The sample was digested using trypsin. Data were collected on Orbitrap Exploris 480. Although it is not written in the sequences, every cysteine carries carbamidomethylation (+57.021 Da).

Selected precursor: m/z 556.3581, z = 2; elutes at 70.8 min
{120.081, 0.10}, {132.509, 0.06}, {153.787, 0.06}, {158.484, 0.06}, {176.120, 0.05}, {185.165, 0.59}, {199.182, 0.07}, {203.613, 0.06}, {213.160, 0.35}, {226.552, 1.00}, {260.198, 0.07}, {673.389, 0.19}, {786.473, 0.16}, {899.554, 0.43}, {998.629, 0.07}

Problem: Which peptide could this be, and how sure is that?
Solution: IVLIENGILK
Probability: 99%

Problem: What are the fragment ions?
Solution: 260.198 -> y2 +LK, 673.389 -> y6, 786.473 -> y7 +I, 899.554 -> y8 +L, 998.629 -> y9 +V, 213.160 -> b2 +IV, 185.165 -> a2

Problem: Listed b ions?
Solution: b2.

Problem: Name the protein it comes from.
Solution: TldD/PmbA family protein (ENT78_07625, A0A7V4NEN2, Fervidobacterium pennivorans), residues 306 to 315 (not unique: other genes encoding it, 1).

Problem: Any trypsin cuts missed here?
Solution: Zero missed sites.